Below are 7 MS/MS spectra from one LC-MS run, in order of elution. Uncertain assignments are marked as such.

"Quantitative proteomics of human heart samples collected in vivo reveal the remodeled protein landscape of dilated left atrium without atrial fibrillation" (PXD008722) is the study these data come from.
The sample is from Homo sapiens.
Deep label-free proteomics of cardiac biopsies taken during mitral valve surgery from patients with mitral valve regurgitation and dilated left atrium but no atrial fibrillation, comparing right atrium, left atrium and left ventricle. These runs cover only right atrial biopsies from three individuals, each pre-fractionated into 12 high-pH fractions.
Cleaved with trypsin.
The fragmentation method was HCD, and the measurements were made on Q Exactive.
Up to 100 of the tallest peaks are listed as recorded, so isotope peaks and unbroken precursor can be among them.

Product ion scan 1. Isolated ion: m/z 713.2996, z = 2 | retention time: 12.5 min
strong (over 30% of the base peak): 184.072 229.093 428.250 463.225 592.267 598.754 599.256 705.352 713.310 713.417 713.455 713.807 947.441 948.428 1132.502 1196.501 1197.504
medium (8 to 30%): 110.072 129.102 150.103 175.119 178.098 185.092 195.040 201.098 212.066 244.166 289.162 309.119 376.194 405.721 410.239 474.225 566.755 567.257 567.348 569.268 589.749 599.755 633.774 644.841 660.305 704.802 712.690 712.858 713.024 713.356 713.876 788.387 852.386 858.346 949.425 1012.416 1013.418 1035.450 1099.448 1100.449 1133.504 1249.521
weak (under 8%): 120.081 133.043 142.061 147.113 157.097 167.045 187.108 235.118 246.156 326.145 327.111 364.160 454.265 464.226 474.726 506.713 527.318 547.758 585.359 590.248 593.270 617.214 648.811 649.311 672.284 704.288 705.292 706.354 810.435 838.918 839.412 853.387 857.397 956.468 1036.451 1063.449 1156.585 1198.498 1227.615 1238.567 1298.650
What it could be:
#1 NNPSC[+57.0215]M[+15.9949]LESSNR selected as M+1 (confidence 99%)
Molecular formula: C53H89N19O23S2 | Matched intensity: 48% | Protein match: Dystrobrevin alpha (DTNA, Q9Y4J8) | Order taken from the database: none
What each peak is: [(175.119, "y1"), (289.162, "y2"), (376.194, "y3"), (463.225, "y4"), (592.267, "y5"), (705.352, "y6"), (852.386, "y7"), (1012.416, "y8"), (506.713, "y8++"), (1099.448, "y9"), (1196.501, "y10"), (598.754, "y10++"), (229.093, "b2"), (326.145, "b3"), (788.387, "y7-CH4SO"), (1035.450, "y9-CH4SO"), (1132.502, "y10-CH4SO"), (566.755, "y10-CH4SO++"), (589.749, "y10-H2O++"), (212.066, "b2-NH3"), (309.119, "b3-NH3"), (201.098, "a2"), (704.288, "precursor-NH3++"), (133.043, "Imm-C(cam)"), (464.226, "y4 M+1"), (567.257, "y10-CH4SO++ M+1"), (590.248, "y10-H2O++ M+1"), (593.270, "y5 M+1"), (599.256, "y10++ M+1"), (599.755, "y10++ M+2"), (706.354, "y6 M+1"), (853.387, "y7 M+1"), (1013.418, "y8 M+1"), (1036.451, "y9-CH4SO M+1"), (1100.449, "y9 M+1"), (1133.504, "y10-CH4SO M+1"), (1197.504, "y10 M+1"), (1198.498, "y10 M+2")]

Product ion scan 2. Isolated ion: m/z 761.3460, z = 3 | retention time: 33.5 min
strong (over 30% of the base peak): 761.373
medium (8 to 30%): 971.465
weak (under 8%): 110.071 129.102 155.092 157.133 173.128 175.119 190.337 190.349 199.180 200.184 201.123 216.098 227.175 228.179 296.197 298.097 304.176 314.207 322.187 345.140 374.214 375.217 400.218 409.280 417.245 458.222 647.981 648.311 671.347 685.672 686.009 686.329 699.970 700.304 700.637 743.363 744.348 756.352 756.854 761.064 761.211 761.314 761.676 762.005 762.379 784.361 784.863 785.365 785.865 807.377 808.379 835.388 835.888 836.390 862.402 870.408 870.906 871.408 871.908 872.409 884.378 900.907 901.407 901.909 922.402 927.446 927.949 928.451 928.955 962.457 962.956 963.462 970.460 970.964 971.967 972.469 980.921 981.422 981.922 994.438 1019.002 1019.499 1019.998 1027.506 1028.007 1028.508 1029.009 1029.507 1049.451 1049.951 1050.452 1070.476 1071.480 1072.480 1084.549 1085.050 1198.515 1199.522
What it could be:
#1 AIHC[+57.0215]PRPHDFEN[+0.9840]GEYWPR (confidence 99%)
Molecular formula: C102H140N30O29S | Matched intensity: 15% | Protein match: Complement factor B (CFB, P00751) | Order taken from the database: A1-I2, P5-D9, F10-E11, G13-P17
What each peak is: [(175.119, "y1"), (807.377, "y6"), (922.402, "y7"), (1198.515, "y9"), (900.907, "y14++"), (980.921, "y15++"), (1049.451, "y16++"), (699.970, "y16+++"), (322.187, "b3"), (304.176, "b3-H2O"), (157.133, "a2"), (110.071, "Imm-H"), (700.304, "y16+++ M+1"), (700.637, "y16+++ M+2"), (808.379, "y6 M+1"), (901.407, "y14++ M+1"), (901.909, "y14++ M+2"), (981.422, "y15++ M+1"), (981.922, "y15++ M+2"), (1049.951, "y16++ M+1"), (1050.452, "y16++ M+2"), (1199.522, "y9 M+1")]

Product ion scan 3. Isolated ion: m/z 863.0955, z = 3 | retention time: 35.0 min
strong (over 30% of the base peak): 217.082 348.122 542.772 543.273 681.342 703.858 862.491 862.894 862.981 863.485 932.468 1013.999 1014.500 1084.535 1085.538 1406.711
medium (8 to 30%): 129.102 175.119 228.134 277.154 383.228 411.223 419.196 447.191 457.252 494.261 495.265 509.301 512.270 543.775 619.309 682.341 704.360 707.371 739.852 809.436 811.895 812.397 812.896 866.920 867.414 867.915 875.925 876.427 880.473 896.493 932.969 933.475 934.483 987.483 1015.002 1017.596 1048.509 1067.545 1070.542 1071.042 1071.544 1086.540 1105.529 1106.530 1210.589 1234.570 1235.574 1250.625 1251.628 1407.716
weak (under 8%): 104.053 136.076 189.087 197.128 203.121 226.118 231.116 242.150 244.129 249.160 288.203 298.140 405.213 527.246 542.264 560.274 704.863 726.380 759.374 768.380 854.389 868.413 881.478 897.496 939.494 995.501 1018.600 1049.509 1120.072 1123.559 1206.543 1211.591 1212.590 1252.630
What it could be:
#1 SEMVLYIQSEPVSQDAKPTGHNR selected as M+1 (confidence 99%)
Molecular formula: C110H176N32O38S | Matched intensity: 51% | Protein match: Supervillin (SVIL, O95425) | Order taken from the database: S1-E2, P11-V12, P18-N22
What each peak is: [(175.119, "y1"), (681.342, "y6"), (809.436, "y7"), (880.473, "y8"), (995.501, "y9"), (1123.559, "y10"), (1210.589, "y11"), (1406.711, "y13"), (703.858, "y13++"), (768.380, "y14++"), (811.895, "y15++"), (875.925, "y16++"), (932.468, "y17++"), (1013.999, "y18++"), (1070.542, "y19++"), (1120.072, "y20++"), (217.082, "b2"), (348.122, "b3"), (447.191, "b4"), (560.274, "b5"), (1106.530, "y10-NH3"), (759.374, "y14-H2O++"), (866.920, "y16-H2O++"), (867.414, "y16-NH3++"), (542.264, "b5-H2O"), (189.087, "a2"), (419.196, "a4"), (197.128, "PV internal"), (203.121, "MV-CO internal"), (231.116, "MV internal"), (242.150, "IQ internal"), (249.160, "LY-CO internal"), (277.154, "LY internal"), (405.213, "YIQ internal"), (527.246, "PVSQD internal"), (104.053, "Imm-M"), (136.076, "Imm-Y"), (682.341, "y6 M+1"), (704.360, "y13++ M+1"), (704.863, "y13++ M+2"), (812.397, "y15++ M+1"), (812.896, "y15++ M+2"), (867.915, "y16-NH3++ M+1"), (868.413, "y16-NH3++ M+2"), (876.427, "y16++ M+1"), (881.478, "y8 M+1"), (932.969, "y17++ M+1"), (933.475, "y17++ M+2"), (1014.500, "y18++ M+1"), (1015.002, "y18++ M+2"), (1071.042, "y19++ M+1"), (1071.544, "y19++ M+2"), (1211.591, "y11 M+1"), (1212.590, "y11 M+2"), (1407.716, "y13 M+1")]

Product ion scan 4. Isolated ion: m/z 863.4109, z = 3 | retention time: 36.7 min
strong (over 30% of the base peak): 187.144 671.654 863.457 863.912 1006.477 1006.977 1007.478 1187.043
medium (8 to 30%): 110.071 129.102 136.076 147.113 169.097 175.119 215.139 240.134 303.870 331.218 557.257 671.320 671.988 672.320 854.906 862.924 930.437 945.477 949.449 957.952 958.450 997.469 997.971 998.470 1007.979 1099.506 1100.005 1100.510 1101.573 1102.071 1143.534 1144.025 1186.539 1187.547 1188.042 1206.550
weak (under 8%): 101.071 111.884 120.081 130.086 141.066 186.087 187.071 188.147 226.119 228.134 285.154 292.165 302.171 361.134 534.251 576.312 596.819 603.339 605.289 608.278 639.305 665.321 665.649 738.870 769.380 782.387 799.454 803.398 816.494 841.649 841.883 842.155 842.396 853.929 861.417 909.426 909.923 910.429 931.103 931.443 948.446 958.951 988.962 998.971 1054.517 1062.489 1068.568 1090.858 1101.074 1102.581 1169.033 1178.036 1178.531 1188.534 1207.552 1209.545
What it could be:
#1 TLSSGEPPGTLTSAMTHDEDLDRR selected as M+2 (confidence 90%)
Molecular formula: C105H172N32O42S | Matched intensity: 52% | Protein match: Coiled-coil domain-containing protein 93 (CCDC93, Q567U6) | Order taken from the database: T1-L2, G5-E6, G9-D18, E19-D22
What each peak is: [(175.119, "y1"), (331.218, "y2"), (803.398, "y6"), (909.426, "y16++"), (957.952, "y17++"), (1006.477, "y18++"), (1099.506, "y20++"), (1186.539, "y22++"), (215.139, "b2"), (302.171, "b3"), (769.380, "b8"), (1206.550, "b23++"), (949.449, "y17-NH3++"), (997.469, "y18-H2O++"), (997.971, "y18-NH3++"), (1062.489, "y19-NH3++"), (1178.036, "y22-NH3++"), (557.257, "b6-H2O"), (187.144, "a2"), (361.134, "SSGE internal"), (110.071, "Imm-H"), (188.147, "a2 M+1"), (909.923, "y16++ M+1"), (910.429, "y16++ M+2"), (958.450, "y17++ M+1"), (958.951, "y17++ M+2"), (998.470, "y18-NH3++ M+1"), (998.971, "y18-NH3++ M+2"), (1006.977, "y18++ M+1"), (1007.478, "y18++ M+2"), (1007.979, "y18++ M+3"), (1100.005, "y20++ M+1"), (1100.510, "y20++ M+2"), (1178.531, "y22-NH3++ M+1"), (1187.043, "y22++ M+1"), (1187.547, "y22++ M+2"), (1188.042, "y22++ M+3")]

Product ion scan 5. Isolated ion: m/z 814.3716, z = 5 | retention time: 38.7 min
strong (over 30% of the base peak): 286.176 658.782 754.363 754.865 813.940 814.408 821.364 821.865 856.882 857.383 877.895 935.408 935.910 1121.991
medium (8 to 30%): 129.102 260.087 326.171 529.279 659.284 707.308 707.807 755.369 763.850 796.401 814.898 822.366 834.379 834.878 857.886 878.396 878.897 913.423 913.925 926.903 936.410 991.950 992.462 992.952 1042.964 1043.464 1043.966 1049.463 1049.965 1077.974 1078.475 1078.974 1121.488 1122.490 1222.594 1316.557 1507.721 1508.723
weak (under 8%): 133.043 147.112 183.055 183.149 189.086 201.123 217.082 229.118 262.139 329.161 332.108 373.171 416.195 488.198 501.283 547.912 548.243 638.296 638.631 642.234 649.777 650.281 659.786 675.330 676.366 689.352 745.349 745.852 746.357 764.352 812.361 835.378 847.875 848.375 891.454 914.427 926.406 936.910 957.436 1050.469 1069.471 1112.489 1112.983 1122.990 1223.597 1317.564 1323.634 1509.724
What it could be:
#1 SEDSKKPADDQDPIDALSGDLDSC[+57.0215]PSTTETSQNTAKDK selected as M+1 (confidence 99%)
Molecular formula: C163H264N46O73S | Matched intensity: 81% | Protein match: Calpastatin (CAST, P20810) | Order taken from the database: S1-E2, S4-K6, P7-D12, P25-S26, T28-T30, S31-Q32, N33-K36
What each peak is: [(147.112, "y1"), (262.139, "y2"), (676.366, "y6"), (891.454, "y8"), (1222.594, "y11"), (1323.634, "y12"), (1507.721, "y14"), (754.363, "y14++"), (834.379, "y15++"), (877.895, "y16++"), (935.408, "y17++"), (991.950, "y18++"), (1049.463, "y19++"), (1077.974, "y20++"), (1121.488, "y21++"), (217.082, "b2"), (332.108, "b3"), (675.330, "b6"), (1316.557, "b12"), (658.782, "b12++"), (707.308, "b13++"), (763.850, "b14++"), (821.364, "b15++"), (547.912, "b15+++"), (856.882, "b16++"), (913.423, "b17++"), (638.296, "b18+++"), (1042.964, "b20++"), (129.102, "y1-H2O"), (926.406, "y17-H2O++"), (926.903, "y17-NH3++"), (1112.489, "y21-H2O++"), (329.161, "b6-H2O++"), (649.777, "b12-H2O++"), (812.361, "b15-H2O++"), (847.875, "b16-H2O++"), (189.086, "a2"), (201.123, "LS internal"), (229.118, "ID internal"), (260.087, "SGD internal"), (326.171, "DPI internal"), (373.171, "LSGD internal"), (642.234, "PADDQD internal"), (133.043, "Imm-C(cam)"), (548.243, "b15+++ M+1"), (638.631, "b18+++ M+1"), (650.281, "b12-H2O++ M+1"), (659.284, "b12++ M+1"), (659.786, "b12++ M+2"), (707.807, "b13++ M+1"), (754.865, "y14++ M+1"), (755.369, "y14++ M+2"), (764.352, "b14++ M+1"), (821.865, "b15++ M+1"), (822.366, "b15++ M+2"), (834.878, "y15++ M+1"), (835.378, "y15++ M+2"), (848.375, "b16-H2O++ M+1"), (857.383, "b16++ M+1"), (857.886, "b16++ M+2"), (878.396, "y16++ M+1"), (878.897, "y16++ M+2"), (913.925, "b17++ M+1"), (914.427, "b17++ M+2"), (935.910, "y17++ M+1"), (936.410, "y17++ M+2"), (936.910, "y17++ M+3"), (1043.464, "b20++ M+1"), (1043.966, "b20++ M+2"), (1049.965, "y19++ M+1"), (1050.469, "y19++ M+2"), (1078.475, "y20++ M+1"), (1078.974, "y20++ M+2"), (1112.983, "y21-H2O++ M+1"), (1121.991, "y21++ M+1"), (1122.490, "y21++ M+2"), (1122.990, "y21++ M+3"), (1223.597, "y11 M+1"), (1317.564, "b12 M+1"), (1508.723, "y14 M+1"), (1509.724, "y14 M+2")]

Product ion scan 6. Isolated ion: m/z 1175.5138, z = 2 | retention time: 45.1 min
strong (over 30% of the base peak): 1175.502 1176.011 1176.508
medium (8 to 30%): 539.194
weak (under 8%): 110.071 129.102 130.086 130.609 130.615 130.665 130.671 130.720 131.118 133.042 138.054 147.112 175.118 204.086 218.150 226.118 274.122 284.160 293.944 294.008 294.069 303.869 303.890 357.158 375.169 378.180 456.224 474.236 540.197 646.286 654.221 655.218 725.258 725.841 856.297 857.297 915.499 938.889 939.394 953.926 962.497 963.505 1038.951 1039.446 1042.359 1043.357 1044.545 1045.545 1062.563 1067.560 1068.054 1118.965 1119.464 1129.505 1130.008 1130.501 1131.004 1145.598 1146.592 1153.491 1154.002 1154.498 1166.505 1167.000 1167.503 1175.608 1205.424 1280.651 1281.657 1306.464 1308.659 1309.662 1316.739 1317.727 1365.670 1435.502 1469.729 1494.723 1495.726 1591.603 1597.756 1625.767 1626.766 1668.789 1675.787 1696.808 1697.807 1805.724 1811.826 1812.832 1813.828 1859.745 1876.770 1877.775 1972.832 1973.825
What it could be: none found

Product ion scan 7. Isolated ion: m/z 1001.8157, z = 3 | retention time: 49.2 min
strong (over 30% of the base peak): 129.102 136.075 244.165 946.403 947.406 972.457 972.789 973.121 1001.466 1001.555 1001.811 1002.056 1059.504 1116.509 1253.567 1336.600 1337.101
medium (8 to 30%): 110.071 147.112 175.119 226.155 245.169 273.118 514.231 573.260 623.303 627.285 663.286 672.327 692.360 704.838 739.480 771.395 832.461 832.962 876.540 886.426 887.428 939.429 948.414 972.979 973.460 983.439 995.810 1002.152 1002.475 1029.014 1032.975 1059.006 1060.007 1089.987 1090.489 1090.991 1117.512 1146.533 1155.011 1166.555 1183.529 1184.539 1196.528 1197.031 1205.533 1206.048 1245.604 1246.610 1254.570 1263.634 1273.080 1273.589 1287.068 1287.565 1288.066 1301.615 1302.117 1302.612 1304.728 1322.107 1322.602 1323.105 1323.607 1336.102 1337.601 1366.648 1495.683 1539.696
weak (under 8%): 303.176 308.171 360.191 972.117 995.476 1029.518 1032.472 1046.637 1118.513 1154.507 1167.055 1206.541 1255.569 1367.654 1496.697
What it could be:
#1 GSGAKGDVVDPYVYVEIHGIPADC[+57.0215]AEQR selected as M+1 (confidence 99%)
Molecular formula: C130H200N36O44S | Matched intensity: 33% | Protein match: Inactive phospholipase C-like protein 2 (PLCL2, Q9UPR0) | Order taken from the database: G1-A4, G6-D7, P11-Y12, E16-I17, G19-I20, P21-D23, C24-E26
What each peak is: [(175.119, "y1"), (303.176, "y2"), (663.286, "y5"), (946.403, "y8"), (1116.509, "y10"), (1253.567, "y11"), (627.285, "y11++"), (1495.683, "y13"), (1059.006, "y18++"), (1301.615, "y23++"), (273.118, "b4"), (573.260, "b7"), (672.327, "b8"), (771.395, "b9"), (886.426, "b10"), (1146.533, "b12"), (1245.604, "b13"), (623.303, "b13++"), (704.838, "b14++"), (1029.014, "b20++"), (995.476, "precursor-H2O+++"), (308.171, "IHG internal"), (360.191, "PYV internal"), (110.071, "Imm-H"), (136.075, "Imm-Y"), (887.428, "b10 M+1"), (947.406, "y8 M+1"), (948.414, "y8 M+2"), (995.810, "precursor-H2O+++ M+1"), (1029.518, "b20++ M+1"), (1059.504, "y18++ M+1"), (1060.007, "y18++ M+2"), (1117.512, "y10 M+1"), (1118.513, "y10 M+2"), (1246.610, "b13 M+1"), (1254.570, "y11 M+1"), (1255.569, "y11 M+2"), (1302.117, "y23++ M+1"), (1302.612, "y23++ M+2"), (1496.697, "y13 M+1")]